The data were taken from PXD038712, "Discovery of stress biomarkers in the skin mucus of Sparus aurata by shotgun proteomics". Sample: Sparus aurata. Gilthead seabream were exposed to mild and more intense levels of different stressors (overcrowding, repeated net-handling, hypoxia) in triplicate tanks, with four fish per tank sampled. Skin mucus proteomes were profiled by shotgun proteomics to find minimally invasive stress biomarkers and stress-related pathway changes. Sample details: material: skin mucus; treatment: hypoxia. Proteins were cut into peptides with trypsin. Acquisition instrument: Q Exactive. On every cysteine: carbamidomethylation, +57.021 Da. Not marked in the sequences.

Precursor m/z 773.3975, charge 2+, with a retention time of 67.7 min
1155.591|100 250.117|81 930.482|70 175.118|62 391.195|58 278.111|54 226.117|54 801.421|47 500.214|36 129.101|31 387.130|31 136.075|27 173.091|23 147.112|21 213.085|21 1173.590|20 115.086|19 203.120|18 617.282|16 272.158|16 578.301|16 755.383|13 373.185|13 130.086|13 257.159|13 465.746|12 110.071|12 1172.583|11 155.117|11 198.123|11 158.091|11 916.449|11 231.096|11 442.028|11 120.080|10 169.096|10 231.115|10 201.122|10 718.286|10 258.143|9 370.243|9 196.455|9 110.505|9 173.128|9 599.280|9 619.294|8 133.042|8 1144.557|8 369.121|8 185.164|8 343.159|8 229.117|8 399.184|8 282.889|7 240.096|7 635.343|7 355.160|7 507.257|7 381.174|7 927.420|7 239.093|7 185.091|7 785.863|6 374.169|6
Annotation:
ion	m/z
y1-H2O	129.101
y1-NH3	130.086
imm Y	136.075
y1	147.112
internal PQ-CO	198.123
y2-NH3	201.122
internal PQ	226.117
a2	250.117
internal SLA	272.158
b2	278.111
internal QPE	355.160
b3-H2O	373.185
b3-NH3	374.169
b3	391.195
y9++	465.746
y11++	578.301
b5-NH3	599.280
y9	930.482
y11	1155.591
Best candidate: NYLPQPEQASSLAK, 90%
PTMs: none; Calculated mass: 1544.7835 Da; Backbone bonds with an ion: 4 of 13; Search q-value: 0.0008; Source protein: RNA binding motif protein 26 (RBM26, A0A671XUX3); Location: 76-89; Residues whose order the peaks leave open: N1-Y2, P4-Q5, P6-A13